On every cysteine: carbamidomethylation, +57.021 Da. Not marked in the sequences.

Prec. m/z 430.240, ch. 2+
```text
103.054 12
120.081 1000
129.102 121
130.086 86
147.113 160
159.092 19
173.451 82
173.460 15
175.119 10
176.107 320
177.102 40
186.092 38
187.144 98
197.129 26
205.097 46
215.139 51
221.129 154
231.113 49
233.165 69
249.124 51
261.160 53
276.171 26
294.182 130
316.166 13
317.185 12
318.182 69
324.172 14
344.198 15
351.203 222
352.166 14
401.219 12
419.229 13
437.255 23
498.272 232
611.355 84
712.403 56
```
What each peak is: y1 at 147.113, y2 at 294.182, y3 at 351.203, y4 at 498.272, y5 at 611.355, y6 at 712.403, b2 at 249.124, y1-H2O at 129.102, y1-NH3 at 130.086, y2-H2O at 276.171, b2-H2O at 231.113, b3-H2O at 344.198, a2 at 221.129, int(FG-CO) at 177.102, int(TI-CO) at 187.144, int(TI-H2O) at 197.129, int(FG) at 205.097, int(TI) at 215.139, int(IF-CO) at 233.165, int(IF) at 261.160, int(IFG) at 318.182, int(FGF) at 352.166, int(TIFG) at 419.229, imm(F) at 120.081
Best match: FTIFGFK, 0.99
PTMs: none
Molecular formula: C45H62N8O9
Calculated monoisotopic mass: 858.4640 Da
Explained intensity: 83%
Source protein: 7TM-HD extracellular (HMPREF0397_0582, D5RBJ7)
Location: 11-17
Stretches of unproven order: none

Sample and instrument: The material is from Fusobacterium nucleatum subsp. nucleatum ATCC 23726. Sample details: strain: ATCC 23726; material: cells; genome: NZ_CP028109.1. Enzyme used for proteolysis: trypsin. Spectra were acquired by HCD fragmentation; the instrument was Orbitrap Fusion.